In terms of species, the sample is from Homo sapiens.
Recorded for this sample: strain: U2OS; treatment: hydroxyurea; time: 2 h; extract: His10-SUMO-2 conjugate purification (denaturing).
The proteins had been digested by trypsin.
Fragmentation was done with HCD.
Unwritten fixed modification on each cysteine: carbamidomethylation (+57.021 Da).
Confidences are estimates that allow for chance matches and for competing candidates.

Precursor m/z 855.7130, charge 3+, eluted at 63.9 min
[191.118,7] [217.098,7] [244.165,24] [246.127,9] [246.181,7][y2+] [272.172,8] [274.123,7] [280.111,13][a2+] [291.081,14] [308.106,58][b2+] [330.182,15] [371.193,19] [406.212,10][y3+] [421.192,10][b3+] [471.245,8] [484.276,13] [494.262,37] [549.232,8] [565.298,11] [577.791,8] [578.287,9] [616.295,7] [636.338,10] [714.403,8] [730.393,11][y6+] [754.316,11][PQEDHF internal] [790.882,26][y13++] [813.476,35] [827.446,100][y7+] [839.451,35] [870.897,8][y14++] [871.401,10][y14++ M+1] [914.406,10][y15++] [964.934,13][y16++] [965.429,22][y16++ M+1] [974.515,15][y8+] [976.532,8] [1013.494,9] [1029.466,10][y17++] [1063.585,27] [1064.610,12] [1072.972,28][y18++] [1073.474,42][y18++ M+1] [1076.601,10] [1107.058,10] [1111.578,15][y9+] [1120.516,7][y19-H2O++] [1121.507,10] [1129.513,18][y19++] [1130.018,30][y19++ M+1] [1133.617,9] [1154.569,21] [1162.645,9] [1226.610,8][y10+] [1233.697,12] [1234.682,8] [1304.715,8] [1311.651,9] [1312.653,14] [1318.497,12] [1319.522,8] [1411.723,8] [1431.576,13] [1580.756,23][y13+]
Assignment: FCLSETSCPQEDHFPPNLCVK
Assignment confidence: almost certain
Modifications: only the fixed ones
Calculated mass: 2564.1134 Da
Precursor error: +1.5 ppm
Protein: E3 SUMO-protein ligase PIAS1 (PIAS1, O75925)
Position in protein: 202-222
Organism: Homo sapiens
Stretches of unproven order: F1-C2, P9-E11, P16-L18, V20-K21